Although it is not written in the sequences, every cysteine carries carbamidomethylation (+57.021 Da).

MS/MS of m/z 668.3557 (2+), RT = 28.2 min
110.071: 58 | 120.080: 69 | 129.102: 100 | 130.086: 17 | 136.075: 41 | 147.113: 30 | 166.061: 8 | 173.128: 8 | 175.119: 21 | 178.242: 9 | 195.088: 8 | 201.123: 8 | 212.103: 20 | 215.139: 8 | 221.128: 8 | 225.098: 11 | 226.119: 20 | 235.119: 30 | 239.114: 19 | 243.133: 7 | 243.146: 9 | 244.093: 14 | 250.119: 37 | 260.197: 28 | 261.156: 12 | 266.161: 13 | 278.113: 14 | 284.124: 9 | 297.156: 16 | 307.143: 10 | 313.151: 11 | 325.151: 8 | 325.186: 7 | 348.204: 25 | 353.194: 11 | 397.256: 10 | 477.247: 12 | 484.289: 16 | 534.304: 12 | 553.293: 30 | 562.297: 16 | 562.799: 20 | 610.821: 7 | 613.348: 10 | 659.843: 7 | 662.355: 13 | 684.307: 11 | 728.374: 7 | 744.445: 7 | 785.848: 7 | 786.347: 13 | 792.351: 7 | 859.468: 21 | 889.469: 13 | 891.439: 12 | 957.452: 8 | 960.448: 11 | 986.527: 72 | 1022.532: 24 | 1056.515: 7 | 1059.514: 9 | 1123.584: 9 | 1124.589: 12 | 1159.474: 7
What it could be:
1) ANKYDFISHKL (0.99)
Precursor mass error: -1.1 ppm
Bonds covered: 6 of 10
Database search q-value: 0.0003
Order not shown by the fragments: A1-K3, F6-I7, K10-L11
Fragment annotation: 120.080 (Imm-F), 110.071 (Imm-H), 136.075 (Imm-Y), 260.197 (y2), 1022.532 (y8), 859.468 (y7), 297.156 (b3-NH3), 484.289 (y4), 477.247 (b4), 353.194 (SHK internal), 397.256 (y3), 744.445 (y6), 659.843 (precursor-NH3++)

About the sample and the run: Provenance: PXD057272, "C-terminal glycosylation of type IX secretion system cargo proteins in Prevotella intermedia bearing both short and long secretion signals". The sample was prepared from Prevotella intermedia ATCC 25611 = DSM 20706. Experimental condition: strain: ATCC 25611; medium: brain-heart infusion and tryptic soy broth with hemin, vitamin K and cysteine; time: 24 h growth. Protein cleavage by trypsin. Measured on Orbitrap Fusion Lumos.